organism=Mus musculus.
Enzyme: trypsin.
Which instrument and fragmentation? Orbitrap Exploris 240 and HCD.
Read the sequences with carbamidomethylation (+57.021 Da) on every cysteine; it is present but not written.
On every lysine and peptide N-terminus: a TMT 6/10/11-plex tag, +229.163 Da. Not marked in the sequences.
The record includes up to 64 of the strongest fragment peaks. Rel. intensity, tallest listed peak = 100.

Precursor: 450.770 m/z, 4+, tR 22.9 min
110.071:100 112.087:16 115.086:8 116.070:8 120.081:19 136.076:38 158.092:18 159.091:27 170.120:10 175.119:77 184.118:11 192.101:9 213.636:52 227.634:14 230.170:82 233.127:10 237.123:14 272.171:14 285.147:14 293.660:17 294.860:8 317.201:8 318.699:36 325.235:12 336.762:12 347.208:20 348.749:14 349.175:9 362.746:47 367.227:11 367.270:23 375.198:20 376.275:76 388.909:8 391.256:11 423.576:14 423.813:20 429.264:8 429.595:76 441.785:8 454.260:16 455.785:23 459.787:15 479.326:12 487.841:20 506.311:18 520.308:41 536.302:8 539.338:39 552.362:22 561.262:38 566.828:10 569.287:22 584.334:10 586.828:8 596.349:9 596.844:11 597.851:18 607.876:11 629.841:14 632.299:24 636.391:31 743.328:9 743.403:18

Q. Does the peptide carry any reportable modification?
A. No, there is none to report.

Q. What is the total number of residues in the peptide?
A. Length: 9 residues.

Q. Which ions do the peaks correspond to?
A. 376.275 = y(1); 367.270 = y(2)²⁺; 423.813 = y(3)²⁺; 487.841 = y(4)²⁺; 552.362 = y(5)²⁺; 317.201 = b(1); 454.260 = b(2); 227.634 = b(2)²⁺; 569.287 = b(3); 285.147 = b(3)²⁺; 349.175 = b(4)²⁺; 479.326 = y(4)-NH3²⁺; 607.876 = y(6)-NH3²⁺; 110.071 = imm. H; 230.170 = intact tag

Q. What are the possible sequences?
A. SHDQEQLKK
Estimated confidence: very strong
Other contenders: none in contention

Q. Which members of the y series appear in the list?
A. y1, y2, y3, y4 and y5.

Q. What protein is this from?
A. Acyl-coenzyme A synthetase ACSM3, mitochondrial (Acsm3, Q3UNX5), residues 526 to 534.